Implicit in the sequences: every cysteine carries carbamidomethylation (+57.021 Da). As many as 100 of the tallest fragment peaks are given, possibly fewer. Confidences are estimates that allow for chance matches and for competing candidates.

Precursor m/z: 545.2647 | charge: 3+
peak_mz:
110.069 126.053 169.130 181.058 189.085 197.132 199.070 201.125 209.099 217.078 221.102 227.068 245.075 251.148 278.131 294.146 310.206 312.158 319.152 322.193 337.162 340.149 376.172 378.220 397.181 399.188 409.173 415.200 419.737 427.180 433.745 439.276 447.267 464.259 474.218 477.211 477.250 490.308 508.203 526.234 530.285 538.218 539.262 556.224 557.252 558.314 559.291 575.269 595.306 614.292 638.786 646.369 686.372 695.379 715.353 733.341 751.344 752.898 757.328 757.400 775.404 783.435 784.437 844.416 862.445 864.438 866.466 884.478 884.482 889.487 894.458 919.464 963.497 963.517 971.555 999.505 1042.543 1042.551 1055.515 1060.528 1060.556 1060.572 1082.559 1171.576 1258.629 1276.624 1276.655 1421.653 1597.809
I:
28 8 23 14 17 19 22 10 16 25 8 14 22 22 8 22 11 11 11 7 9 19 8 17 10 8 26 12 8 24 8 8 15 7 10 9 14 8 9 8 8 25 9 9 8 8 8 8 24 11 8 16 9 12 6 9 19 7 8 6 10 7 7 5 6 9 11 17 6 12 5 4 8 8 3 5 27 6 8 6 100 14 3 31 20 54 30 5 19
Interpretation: EDLSEPVLHAQHTSA, high, 99%
Modified residues: none
Chemical formula: C69H108N20O26
Theoretical neutral mass: 1632.7744 Da
Bond coverage: 10 of 14
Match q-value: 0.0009
Residues whose order the peaks leave open: E1-D2, A10-Q11, T13-A15
Fragment assignments: 1060.556 [y10+], 1276.624 [y12+], 1171.576 [y11-H2O+], 110.069 [Imm-H], 1042.543 [y10-H2O+], 217.078 [a2+], 427.180 [b4-H2O+], 595.306 [y11++], 245.075 [b2+], 251.148 [int LH], 1258.629 [y12-H2O+], 751.344 [y7+], 340.149 [b3-H2O+], 189.085 [int TS], 646.369 [int PVLHAQ], 447.267 [int PVLH], 227.068 [b2-H2O+], 415.200 [y4+], 614.292 [y6+], 397.181 [y4-H2O+], 474.218 [int HAQH], 539.262 [parent-H2O+++], 733.341 [y7-H2O+], 864.438 [y8+], 337.162 [int HAQ], 556.224 [b5-H2O+], 278.131 [y3+], 376.172 [y7++], 526.234 [y5-NH3+], 963.497 [y9+]

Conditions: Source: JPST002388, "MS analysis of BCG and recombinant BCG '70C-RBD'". Conditions of this sample: organism: Mycobacterium bovis BCG; medium: Sauton medium; extract: SDS-PAGE gel band, in-gel trypsin digest. Proteolytic enzyme: trypsin. Data acquired on TripleTOF 5600.